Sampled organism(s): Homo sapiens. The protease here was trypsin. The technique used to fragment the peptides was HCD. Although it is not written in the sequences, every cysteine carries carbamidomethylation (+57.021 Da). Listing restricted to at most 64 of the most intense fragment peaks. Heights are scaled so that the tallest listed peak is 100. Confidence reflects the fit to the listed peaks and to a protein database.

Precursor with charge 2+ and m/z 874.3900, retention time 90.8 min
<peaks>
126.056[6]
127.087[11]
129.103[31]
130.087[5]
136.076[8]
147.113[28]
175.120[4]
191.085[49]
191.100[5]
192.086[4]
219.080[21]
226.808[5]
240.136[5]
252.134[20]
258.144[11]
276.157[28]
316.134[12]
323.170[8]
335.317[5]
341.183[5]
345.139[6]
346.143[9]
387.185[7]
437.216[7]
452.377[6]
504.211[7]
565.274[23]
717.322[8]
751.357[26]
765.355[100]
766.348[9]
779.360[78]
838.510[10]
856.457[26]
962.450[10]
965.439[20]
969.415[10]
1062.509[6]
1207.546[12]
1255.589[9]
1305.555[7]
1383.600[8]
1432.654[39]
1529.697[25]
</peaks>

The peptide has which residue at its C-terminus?
K (lysine).

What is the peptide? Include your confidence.
  M(ox)APPQNQWPNYEEK (confidence 0.99)

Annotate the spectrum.
- 147.113: y1
- 276.157: y2
- 779.360: y6
- 965.439: y7
- 1207.546: y9
- 1432.654: y11
- 1529.697: y12
- 765.355: y12(2+)
- 219.080: b2
- 316.134: b3
- 129.103: y1-H2O
- 130.087: y1-NH3
- 258.144: y2-H2O
- 387.185: y3-H2O
- 252.134: b3-CH4SO
- 191.085: a2
- 323.170: int PPQ
- 437.216: int PPQN
- 504.211: int PNYE
- 565.274: int PPQNQ
- 751.357: int PPQNQW
- 136.076: Y immonium
- 192.086: a2 isotope

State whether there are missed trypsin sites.
No, none.

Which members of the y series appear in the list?
y1, y2, y6, y7, y9, y11 and y12.